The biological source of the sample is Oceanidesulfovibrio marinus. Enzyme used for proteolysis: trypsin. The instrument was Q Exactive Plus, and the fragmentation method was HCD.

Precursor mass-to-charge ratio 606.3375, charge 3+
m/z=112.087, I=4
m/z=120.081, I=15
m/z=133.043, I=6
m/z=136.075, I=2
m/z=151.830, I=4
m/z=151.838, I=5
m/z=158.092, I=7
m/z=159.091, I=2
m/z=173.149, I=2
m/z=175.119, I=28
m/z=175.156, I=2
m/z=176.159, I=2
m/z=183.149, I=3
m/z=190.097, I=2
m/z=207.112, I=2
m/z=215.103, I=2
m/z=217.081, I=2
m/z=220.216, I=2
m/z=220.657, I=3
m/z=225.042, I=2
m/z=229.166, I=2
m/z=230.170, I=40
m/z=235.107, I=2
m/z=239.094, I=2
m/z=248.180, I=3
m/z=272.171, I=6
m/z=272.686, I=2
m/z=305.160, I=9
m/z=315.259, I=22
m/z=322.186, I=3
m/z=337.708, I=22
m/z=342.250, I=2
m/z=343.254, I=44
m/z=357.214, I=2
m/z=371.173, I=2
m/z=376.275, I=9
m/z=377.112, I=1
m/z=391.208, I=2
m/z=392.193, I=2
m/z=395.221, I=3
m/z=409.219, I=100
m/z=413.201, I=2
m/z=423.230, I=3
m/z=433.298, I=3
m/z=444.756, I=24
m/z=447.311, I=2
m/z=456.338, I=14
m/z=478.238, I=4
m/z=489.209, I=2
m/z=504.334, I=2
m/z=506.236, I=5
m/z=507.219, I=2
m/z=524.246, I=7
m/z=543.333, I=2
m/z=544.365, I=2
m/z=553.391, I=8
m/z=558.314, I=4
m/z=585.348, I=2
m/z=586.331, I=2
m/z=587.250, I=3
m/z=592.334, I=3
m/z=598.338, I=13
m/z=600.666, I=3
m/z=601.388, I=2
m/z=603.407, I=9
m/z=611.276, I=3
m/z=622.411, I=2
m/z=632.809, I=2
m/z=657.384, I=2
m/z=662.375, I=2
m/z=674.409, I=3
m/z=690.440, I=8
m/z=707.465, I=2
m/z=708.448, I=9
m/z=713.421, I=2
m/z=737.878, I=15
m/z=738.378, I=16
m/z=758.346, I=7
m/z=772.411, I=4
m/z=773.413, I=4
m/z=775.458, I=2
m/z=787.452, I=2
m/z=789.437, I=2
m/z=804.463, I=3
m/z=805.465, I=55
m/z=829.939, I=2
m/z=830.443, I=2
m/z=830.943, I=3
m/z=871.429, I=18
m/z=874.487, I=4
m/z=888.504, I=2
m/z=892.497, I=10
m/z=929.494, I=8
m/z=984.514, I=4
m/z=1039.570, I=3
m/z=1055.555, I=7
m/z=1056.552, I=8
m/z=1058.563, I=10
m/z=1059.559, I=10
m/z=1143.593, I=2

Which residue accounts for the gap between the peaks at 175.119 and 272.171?
Taking the difference yields 97.052, in agreement with proline (P), residue mass 97.053.

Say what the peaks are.
112.09 R-NH3 immonium | 120.08 F immonium | 133.04 C(cam) immonium | 158.09 y1-NH3 | 175.12 y1 | 230.17 whole tag | 272.17 y2 | 315.26 a1 | 337.71 y5^2 | 343.25 b1 | 371.17 PLC[Carbamidomethyl] internal | 377.11 C[Carbamidomethyl]TD internal | 395.22 y6^2 | 444.76 y7^2 | 553.39 b3 | 558.31 y4-NH3 | 587.25 PLC[Carbamidomethyl]TD internal | 600.67 parent-NH3^3 | 632.81 y10^2 | 657.38 y5-NH3 | 674.41 y5 | 713.42 b4 | 737.88 y12^2 | 738.38 y12^2 M+1 | 772.41 y6-NH3 | 773.41 b11^2 | 789.44 y6 | 888.50 y7 | 929.49 b6 | 1143.59 b8

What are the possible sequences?
1. [TMT6plex]-IPLC[Carbamidomethyl]TDVDVFRPR (confidence 0.99)

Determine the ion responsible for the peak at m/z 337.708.
The peak at m/z 337.708 is the ion y5^2, which here means the last 5 residues (VFRPR), charge 2+.

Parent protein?
Glycosyltransferase family 1 protein (E8L03_05910, A0ABX6ND13), residues 192 to 204; number of other genes with the same peptide: 1.

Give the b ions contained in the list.
b1, b3, b4, b6, b8 and b11.